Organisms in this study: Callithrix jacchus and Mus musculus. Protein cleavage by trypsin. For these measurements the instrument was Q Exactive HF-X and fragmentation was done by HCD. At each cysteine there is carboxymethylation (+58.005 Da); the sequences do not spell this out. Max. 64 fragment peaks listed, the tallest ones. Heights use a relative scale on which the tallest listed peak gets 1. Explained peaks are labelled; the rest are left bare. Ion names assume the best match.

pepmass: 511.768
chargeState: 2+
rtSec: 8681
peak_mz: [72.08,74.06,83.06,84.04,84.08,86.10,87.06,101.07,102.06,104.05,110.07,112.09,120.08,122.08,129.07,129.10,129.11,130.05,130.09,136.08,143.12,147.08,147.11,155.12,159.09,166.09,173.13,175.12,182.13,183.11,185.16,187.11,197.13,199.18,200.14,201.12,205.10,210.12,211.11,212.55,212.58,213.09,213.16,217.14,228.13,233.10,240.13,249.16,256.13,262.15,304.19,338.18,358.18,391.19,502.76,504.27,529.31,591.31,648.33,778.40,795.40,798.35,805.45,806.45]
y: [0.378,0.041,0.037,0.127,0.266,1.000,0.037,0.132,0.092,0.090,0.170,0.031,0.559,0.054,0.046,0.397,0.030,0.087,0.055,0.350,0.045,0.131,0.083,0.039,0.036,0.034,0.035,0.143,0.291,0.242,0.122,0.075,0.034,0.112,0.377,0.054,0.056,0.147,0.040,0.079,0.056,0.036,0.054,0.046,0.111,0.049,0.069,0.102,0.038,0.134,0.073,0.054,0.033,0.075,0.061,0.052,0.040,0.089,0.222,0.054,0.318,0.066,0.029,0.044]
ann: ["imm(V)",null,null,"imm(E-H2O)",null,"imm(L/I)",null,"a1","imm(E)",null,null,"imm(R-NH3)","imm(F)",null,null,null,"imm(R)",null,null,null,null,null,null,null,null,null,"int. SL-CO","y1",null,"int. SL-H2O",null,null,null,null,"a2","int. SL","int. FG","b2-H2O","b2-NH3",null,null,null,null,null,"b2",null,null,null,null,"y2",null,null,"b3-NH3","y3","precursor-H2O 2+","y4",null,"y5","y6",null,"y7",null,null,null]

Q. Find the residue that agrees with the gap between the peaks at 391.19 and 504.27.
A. That is a gap of 113.08, so it matches leucine or isoleucine (L/I) (residue mass 113.08).

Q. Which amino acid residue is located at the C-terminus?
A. It is arginine (R).

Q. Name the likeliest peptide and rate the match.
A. QVFGSLESR [99%]